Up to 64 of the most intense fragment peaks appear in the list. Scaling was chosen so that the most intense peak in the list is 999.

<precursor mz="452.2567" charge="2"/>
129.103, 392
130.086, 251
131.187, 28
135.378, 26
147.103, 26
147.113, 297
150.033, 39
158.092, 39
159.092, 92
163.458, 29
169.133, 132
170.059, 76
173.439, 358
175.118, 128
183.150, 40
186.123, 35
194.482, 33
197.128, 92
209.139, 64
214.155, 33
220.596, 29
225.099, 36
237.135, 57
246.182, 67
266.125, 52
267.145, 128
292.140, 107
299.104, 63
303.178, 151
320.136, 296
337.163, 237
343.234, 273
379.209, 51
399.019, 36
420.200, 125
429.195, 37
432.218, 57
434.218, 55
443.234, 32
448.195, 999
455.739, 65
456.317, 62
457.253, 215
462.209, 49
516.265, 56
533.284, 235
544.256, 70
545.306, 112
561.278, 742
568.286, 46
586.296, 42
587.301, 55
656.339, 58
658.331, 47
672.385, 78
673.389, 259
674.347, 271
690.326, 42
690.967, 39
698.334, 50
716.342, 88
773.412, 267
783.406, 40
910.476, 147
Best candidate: [-17.0265]-QAHQIPVK
Estimated probability: 99%
Chemical formula: C41H66N12O11
Precursor error: +1.6 ppm
Cleavages seen: 5 of 7
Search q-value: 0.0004
Protein's organism: Mus musculus
Precursor neutral mass: 902.499 Da
Peak identities:
129.103, 392 y1-H2O+
130.086, 251 y1-NH3+
131.187, 28 ?
135.378, 26 ?
147.103, 26 ?
147.113, 297 y1+
150.033, 39 ?
158.092, 39 ?
159.092, 92 ?
163.458, 29 ?
169.133, 132 ?
170.059, 76 ?
173.439, 358 ?
175.118, 128 ?
183.150, 40 ?
186.123, 35 ?
194.482, 33 ?
197.128, 92 ?
209.139, 64 ?
214.155, 33 ?
220.596, 29 ?
225.099, 36 ?
237.135, 57 ?
246.182, 67 y2+
266.125, 52 ?
267.145, 128 ?
292.140, 107 a3+
299.104, 63 ?
303.178, 151 ?
320.136, 296 b3+
337.163, 237 internal AHQ
343.234, 273 y3+
379.209, 51 internal HQI
399.019, 36 ?
420.200, 125 a4+
429.195, 37 ?
432.218, 57 ?
434.218, 55 ?
443.234, 32 ?
448.195, 999 b4+
455.739, 65 ?
456.317, 62 y4+
457.253, 215 ?
462.209, 49 ?
516.265, 56 ?
533.284, 235 a5+
544.256, 70 b5-NH3+
545.306, 112 ?
561.278, 742 b5+
568.286, 46 ?
586.296, 42 ?
587.301, 55 ?
656.339, 58 ?
658.331, 47 b6+
672.385, 78 ?
673.389, 259 ?
674.347, 271 ?
690.326, 42 ?
690.967, 39 ?
698.334, 50 ?
716.342, 88 ?
773.412, 267 ?
783.406, 40 ?
910.476, 147 ?

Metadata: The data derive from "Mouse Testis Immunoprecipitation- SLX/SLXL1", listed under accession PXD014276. Sample source (organism): Mus musculus. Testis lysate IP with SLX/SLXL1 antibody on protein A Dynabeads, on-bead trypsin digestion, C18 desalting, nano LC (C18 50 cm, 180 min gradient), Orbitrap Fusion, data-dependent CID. Conditions of this sample: material: testis lysate; treatment: SLX/SLXL1 antibody immunoprecipitation. Protein cleavage by trypsin. For these spectra the fragmentation method was HCD.